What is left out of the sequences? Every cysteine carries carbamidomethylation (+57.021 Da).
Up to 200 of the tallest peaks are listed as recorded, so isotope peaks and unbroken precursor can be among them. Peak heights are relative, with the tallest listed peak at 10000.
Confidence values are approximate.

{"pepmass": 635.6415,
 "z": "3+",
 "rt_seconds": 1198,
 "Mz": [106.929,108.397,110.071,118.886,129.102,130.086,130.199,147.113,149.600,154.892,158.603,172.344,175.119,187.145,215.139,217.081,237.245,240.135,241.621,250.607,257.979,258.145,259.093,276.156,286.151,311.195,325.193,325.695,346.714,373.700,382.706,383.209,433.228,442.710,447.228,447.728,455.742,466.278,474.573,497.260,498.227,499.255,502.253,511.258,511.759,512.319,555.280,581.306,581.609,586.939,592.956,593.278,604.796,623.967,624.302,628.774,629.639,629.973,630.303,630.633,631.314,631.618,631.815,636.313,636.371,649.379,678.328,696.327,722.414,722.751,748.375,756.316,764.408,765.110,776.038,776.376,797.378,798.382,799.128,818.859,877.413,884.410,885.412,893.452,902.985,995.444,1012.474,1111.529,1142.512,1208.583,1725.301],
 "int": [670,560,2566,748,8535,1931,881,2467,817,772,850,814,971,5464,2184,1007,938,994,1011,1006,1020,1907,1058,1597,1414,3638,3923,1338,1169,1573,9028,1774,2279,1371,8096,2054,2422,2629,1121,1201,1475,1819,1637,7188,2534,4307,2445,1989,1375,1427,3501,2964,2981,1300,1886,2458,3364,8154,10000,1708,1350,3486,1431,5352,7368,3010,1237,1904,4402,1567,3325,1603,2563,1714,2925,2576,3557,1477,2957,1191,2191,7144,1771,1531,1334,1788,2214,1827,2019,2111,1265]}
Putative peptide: ERLLHDEQSTDDRYK
Certainty: 99%
Calculated monoisotopic mass: 1903.9024 Da
Precursor error: +0.1 ppm
Intensity explained: 53%
Cleavages seen: 11 of 14
Neutral mass: 1903.903 Da
Stretches of unproven order: E1-R2, R13-Y14
Fragment ions:
ion	m/z
parent-NH3+++ isotope	630.303
b6++	382.706
y1-H2O+	129.102
parent-NH3+++	629.973
b7++	447.228
b8++	511.258
y7+	884.410
b4+	512.319
b5++	325.193
y6+	797.378
parent-H2O+++	629.639
b5+	649.379
y3+	466.278
imm H	110.071
b6+	764.408
b8++ isotope	511.759
y1+	147.113
y10++	628.774
y8+	1012.474
b7++ isotope	447.728
y4+	581.306
y1-NH3+	130.086
y5+	696.327
y8-NH3+	995.444
b6++ isotope	383.209
y7+ isotope	885.412
parent-NH3+++ 2nd isotope	630.633
b8-H2O++	502.253
b6-H2O++	373.700
b7+	893.452
y6+ isotope	798.382
y8-NH3++	498.227
b2+	286.151
y7++	442.710
b5++ isotope	325.695
y5-H2O+	678.328
internal-TD	217.081

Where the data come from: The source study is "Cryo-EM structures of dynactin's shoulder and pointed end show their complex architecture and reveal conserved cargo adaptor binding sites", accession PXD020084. Sample origin: Homo sapiens. Experimental condition: run type: fraction series; material: purified dynactin complex from brain; treatment: BS3 crosslinking; dose: 1.5 mM BS3; time: 2 hours crosslinking at 4 °C; extract: strong cation exchange crosslink enrichment; fraction: SCX fractions 24-27. Digest: trypsin. For these measurements the instrument was Orbitrap Fusion Lumos.